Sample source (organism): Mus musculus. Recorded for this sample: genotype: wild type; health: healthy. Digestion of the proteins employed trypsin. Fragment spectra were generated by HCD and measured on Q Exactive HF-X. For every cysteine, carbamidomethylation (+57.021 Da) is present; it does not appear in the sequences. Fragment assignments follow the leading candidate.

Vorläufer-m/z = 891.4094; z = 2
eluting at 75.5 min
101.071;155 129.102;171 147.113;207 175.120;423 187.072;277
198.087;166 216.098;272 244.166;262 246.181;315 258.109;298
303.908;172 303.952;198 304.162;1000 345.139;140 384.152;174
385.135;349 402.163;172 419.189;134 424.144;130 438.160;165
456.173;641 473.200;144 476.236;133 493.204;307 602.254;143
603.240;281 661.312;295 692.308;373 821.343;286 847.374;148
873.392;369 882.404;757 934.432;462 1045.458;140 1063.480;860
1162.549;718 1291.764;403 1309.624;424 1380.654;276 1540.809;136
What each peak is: [(147.113, "y1"), (246.181, "y2"), (476.236, "y4"), (692.308, "y6"), (934.432, "y8"), (1063.480, "y9"), (1162.549, "y10"), (1309.624, "y11"), (1380.654, "y12"), (216.098, "b2"), (402.163, "b4"), (473.200, "b5"), (129.102, "y1-H2O"), (198.087, "b2-H2O"), (384.152, "b4-H2O"), (385.135, "b4-NH3"), (456.173, "b5-NH3"), (602.254, "b6-H2O"), (603.240, "b6-NH3"), (101.071, "a1"), (882.404, "precursor-H2O 2+"), (187.072, "int(GE)"), (258.109, "int(GEA)"), (345.139, "int(SGEA)")]
Best candidate: QSGEAFVELESEDDVK [secure]
Mods: none
Error: +2.2 ppm
Matched intensity: 63%
Taxon: Mus musculus
Observed mass: 1780.804 Da